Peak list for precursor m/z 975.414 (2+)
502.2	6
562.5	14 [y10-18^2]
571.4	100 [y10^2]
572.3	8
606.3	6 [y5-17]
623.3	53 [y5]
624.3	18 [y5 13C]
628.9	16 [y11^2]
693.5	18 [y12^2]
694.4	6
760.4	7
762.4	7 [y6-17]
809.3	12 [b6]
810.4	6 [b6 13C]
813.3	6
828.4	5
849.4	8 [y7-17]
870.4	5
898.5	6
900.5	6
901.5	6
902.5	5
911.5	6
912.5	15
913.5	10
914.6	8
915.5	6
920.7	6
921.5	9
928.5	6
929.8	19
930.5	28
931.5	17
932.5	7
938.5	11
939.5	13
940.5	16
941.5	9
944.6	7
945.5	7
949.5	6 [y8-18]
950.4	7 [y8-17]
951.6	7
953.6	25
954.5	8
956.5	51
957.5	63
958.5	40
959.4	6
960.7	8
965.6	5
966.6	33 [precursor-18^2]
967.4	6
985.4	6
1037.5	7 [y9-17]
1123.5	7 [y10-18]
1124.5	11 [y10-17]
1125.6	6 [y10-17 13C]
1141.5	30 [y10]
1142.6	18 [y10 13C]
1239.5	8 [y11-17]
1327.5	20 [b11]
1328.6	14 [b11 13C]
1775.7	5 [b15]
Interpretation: FC(+57.02)QEEDSSTSRPYTSR, probable
Molecular formula: C79H120N24O32S; Theoretical neutral mass: 1948.8221 Da; Cleavages seen: 5 of 15; Measured neutral mass: 1948.813 Da

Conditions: Enzyme: trypsin. For these measurements the instrument was LTQ Orbitrap Velos. Fragments were measured at unit resolution, so match them within 0.5 m/z.